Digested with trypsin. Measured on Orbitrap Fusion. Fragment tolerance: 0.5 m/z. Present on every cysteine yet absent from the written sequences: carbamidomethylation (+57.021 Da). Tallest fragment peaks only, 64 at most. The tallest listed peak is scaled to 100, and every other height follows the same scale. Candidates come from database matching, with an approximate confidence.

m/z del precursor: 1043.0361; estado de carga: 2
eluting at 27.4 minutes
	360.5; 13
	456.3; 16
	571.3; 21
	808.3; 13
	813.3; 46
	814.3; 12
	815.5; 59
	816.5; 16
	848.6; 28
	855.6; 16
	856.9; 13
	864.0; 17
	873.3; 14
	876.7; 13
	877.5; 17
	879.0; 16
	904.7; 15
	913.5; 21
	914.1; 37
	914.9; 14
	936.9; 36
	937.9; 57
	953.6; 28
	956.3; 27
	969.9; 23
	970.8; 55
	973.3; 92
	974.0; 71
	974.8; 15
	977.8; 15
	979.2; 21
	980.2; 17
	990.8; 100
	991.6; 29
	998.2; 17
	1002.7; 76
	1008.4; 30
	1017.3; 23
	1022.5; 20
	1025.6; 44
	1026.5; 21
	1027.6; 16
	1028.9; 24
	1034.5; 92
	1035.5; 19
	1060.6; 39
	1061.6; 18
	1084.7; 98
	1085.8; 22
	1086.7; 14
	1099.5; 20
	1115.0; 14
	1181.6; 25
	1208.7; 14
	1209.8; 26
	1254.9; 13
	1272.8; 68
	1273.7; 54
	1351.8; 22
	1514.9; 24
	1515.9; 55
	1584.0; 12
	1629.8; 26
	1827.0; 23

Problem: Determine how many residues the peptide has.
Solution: Peptide length = 17 residues.

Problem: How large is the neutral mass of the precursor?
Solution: 2084.058 Da [(m/z − 1.00728) × 2].

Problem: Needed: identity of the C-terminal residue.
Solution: Lysine (K).

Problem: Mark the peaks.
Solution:
813.3,y6
1025.6,y8
1181.6,y9
1351.8,y11
1514.9,y12
1629.8,y13
815.5,y13^2
873.3,y14^2
936.9,y15^2
456.3,b4
571.3,b5
1060.6,b9
1272.8,b11
913.5,b15^2
864.0,y14-H2O^2
814.3,y6+i
1026.5,y8+i
1061.6,b9+i
1273.7,b11+i

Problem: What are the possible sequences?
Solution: LVKDDYAVRPDFYNELK
How sure: 0.99
Also possible: none in contention